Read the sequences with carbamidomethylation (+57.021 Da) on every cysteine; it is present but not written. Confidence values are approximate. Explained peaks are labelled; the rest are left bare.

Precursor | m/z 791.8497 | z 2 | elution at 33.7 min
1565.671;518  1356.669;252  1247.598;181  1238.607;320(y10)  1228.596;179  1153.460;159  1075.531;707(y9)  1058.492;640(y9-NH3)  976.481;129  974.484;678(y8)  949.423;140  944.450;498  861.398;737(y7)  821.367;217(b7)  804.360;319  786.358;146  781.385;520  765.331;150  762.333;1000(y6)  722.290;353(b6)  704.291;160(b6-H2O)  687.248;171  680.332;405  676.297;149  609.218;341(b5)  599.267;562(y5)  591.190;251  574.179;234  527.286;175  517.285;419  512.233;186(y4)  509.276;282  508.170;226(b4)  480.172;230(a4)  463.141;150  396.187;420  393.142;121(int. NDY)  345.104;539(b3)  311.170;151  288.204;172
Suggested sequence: DNDYTLVYSYSDK (prob. 99%)
Chemical formula: C70H99N15O27
Calculated mass: 1581.6835 Da
Matched intensity: 53%
Bonds covered: 7 of 12
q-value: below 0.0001
Precursor neutral mass: 1581.685 Da
Order not shown by the fragments: D1-D3, Y10-K13

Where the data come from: organism=Flavobacterium johnsoniae. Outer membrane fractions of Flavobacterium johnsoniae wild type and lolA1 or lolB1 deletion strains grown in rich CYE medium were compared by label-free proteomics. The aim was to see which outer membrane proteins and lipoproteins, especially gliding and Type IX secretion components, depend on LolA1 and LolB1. The peptides come from proteins digested with trypsin. These spectra were measured on timsTOF Pro.